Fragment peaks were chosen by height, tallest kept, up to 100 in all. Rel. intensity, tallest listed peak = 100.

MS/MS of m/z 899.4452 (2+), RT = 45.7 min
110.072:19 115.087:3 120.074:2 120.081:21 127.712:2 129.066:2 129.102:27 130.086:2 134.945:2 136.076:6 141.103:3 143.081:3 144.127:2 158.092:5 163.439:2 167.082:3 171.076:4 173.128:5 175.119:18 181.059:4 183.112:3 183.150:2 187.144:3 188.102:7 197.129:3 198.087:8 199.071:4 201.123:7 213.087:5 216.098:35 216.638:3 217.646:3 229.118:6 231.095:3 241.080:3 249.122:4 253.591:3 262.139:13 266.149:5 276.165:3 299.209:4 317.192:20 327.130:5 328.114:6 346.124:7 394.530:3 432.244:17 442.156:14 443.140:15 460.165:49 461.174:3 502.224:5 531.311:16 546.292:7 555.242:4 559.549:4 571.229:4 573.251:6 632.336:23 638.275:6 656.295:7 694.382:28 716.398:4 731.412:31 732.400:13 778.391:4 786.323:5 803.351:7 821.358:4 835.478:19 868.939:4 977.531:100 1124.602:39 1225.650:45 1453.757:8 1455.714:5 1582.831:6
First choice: NTEDITFPSVYVGLKD
Estimated confidence: 99%
Runners-up: none in contention
Error: -4.1 ppm
Intensity explained: 64%
Source protein: Tripartite motif-containing protein 16 (TRIM16, O95361)
Protein positions: 290-305
Protein's organism: Homo sapiens
Residues whose order the peaks leave open: N1-T2, P8-V10, G13-L14, K15-D16
Matched peaks: immonium F (120.08) | immonium Y (136.08) | a2 (188.10) | b2-H2O (198.09) | b2-NH3 (199.07) | DI-CO internal (201.12) | TE-H2O internal (213.09) | b2 (216.10) | DI internal (229.12) | TE internal (231.10) | TF internal (249.12) | y2 (262.14) | GLK internal (299.21) | b3-H2O (327.13) | b3-NH3 (328.11) | TED internal (346.12) | y4 (432.24) | b4-H2O (442.16) | b4-NH3 (443.14) | b4 (460.17) | y5 (531.31) | PSVYV internal (546.29) | b5-H2O (555.24) | b5 (573.25) | b6-H2O (656.30) | y6 (694.38) | b7-H2O (803.35) | b7 (821.36) | y9 (977.53) | y10 (1124.60) | y11 (1225.65) | y13 (1453.76) | y14 (1582.83)

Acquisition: organism=Homo sapiens. Fragmentation used: HCD.